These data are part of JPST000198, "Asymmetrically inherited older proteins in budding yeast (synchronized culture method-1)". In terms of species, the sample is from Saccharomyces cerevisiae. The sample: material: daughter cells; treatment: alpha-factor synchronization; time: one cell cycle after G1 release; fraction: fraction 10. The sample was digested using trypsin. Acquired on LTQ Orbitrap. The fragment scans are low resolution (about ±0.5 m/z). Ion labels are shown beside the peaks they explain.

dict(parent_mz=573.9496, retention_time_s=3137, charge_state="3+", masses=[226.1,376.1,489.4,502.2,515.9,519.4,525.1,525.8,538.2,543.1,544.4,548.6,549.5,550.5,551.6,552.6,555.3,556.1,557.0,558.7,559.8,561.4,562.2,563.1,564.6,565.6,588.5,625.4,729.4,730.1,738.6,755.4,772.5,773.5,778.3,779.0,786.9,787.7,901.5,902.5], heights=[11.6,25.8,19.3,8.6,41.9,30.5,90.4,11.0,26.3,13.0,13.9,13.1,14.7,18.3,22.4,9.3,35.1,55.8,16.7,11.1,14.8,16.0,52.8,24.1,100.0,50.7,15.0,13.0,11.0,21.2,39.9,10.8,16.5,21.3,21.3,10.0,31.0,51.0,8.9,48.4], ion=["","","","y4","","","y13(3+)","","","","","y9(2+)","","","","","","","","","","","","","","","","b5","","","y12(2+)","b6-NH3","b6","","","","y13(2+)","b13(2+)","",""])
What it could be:
1. FPENHFTSEENLKK (90%)
Modifications: none
Monoisotopic mass: 1718.8264 Da
Error: +0.3 ppm
Backbone bonds with an ion: 6 of 13
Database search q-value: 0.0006
Protein match: Mitochondrial protein import protein MAS5 (YDJ1, P25491)
Protein's organism: Saccharomyces cerevisiae